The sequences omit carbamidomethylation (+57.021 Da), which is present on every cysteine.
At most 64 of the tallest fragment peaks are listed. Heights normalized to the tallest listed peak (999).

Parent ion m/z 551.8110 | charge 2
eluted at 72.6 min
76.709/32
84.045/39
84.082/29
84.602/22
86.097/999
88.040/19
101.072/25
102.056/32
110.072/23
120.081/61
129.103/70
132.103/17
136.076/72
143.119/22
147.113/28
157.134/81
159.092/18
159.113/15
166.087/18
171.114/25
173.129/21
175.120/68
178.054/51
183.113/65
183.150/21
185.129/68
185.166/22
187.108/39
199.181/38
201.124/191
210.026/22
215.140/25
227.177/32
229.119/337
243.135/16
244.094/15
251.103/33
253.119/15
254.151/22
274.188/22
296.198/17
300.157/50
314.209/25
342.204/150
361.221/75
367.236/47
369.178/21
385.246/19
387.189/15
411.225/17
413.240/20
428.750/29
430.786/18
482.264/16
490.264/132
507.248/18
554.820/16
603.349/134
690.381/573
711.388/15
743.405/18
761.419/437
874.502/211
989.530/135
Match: LDLASLESVR
ID confidence: 99%
Close rivals: n/a
Chemical formula: C47H83N13O17; Theoretical neutral mass: 1101.6030 Da; Explained intensity: 80%; Backbone bonds with an ion: 9 of 9; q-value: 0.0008; Neutral mass: 1101.607 Da
Peak identities: imm(L/I) 86.097; y6 690.381; y7 761.419; b2 229.119; y8 874.502; a2 201.124; b3 342.204; y9 989.530; y5 603.349; y4 490.264; LA-CO internal 157.134; y3 361.221; y1 175.120; LA internal 185.129; DLA internal 300.157; SV internal 187.108; imm(E-H2O) 84.045; imm(E) 102.056; y8-H2O++ 428.750; LE-CO internal 215.140; a3 314.209; y2 274.188; b4 413.240; a4 385.246; imm(D) 88.040; y7-H2O 743.405; b5-H2O 482.264; LE internal 243.135; DLAS internal 387.189; SV-CO internal 159.113

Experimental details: Cleavage enzyme: trypsin. Note that the data were acquired on Q Exactive with HCD fragmentation.